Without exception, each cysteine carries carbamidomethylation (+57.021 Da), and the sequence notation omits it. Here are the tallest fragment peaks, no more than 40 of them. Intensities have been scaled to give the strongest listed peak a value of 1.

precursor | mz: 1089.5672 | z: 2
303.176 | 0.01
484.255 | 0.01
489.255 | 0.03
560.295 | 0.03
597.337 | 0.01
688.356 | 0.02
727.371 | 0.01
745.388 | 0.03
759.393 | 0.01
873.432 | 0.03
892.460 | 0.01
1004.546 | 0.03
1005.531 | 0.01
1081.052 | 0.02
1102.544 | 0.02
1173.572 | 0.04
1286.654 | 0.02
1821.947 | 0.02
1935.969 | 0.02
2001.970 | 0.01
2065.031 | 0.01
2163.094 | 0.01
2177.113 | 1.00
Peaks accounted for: 303.176 (y2), 489.255 (y3), 560.295 (y4), 688.356 (y5), 759.393 (y6), 873.432 (y7), 1102.544 (y9), 1173.572 (y10), 1286.654 (y11), 1821.947 (y15), 1935.969 (y16), 484.255 (b4), 597.337 (b5), 1004.546 (b8), 727.371 (b6-NH3), 2177.113 (parent)
Possible sequences:
#1 IQNQLFFIATQNAQAWQR via the M+1 peak - 50%
#2 IQN[Deamidated]QLFFIATQNAQAWQR - 15%
#3 IQ[Deamidated]NQLFFIATQNAQAWQR - 15%
#4 something unlisted - 20%

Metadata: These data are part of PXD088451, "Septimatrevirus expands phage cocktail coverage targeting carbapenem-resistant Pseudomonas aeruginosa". The protein sample was treated with trypsin for digestion. What were the spectra measured on? timsTOF HT.